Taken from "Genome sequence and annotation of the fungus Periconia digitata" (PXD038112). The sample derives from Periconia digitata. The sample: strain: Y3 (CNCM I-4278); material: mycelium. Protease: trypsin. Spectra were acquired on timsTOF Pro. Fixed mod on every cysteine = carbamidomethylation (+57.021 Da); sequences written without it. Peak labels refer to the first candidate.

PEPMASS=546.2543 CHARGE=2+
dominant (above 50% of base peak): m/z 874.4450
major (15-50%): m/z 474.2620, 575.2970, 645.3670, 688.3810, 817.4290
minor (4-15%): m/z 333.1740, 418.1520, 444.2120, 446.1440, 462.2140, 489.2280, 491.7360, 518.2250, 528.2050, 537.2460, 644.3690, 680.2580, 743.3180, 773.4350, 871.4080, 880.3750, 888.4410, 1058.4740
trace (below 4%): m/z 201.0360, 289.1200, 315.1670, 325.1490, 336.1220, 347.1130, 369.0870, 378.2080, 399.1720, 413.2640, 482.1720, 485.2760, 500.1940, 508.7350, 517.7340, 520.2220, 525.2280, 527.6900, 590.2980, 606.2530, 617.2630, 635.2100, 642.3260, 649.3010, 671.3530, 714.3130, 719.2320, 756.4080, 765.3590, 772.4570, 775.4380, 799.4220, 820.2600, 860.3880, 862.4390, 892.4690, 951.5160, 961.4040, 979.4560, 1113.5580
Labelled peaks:
333.1740 y3 +EGK
462.2140 y4 +E
575.2970 y5 +L
688.3810 y6 +I
817.4290 y7 +E
874.4450 y8 +G
517.7340 y9^2 +C
315.1670 y3-H2O
671.3530 y6-NH3
799.4220 y7-H2O
508.7350 y9-H2O^2
537.2460 precursor-H2O^2
Peptide call: GCGEILEEGK
Probability: 99%
Other possibilities: none close
Modifications: only the fixed ones; Elemental formula: C44H74N12O18S; Mass error: -2.2 ppm; Cleavages seen: 7 of 9; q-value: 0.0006; Protein's organism: Periconia digitata; Order not shown by the fragments: E8-K10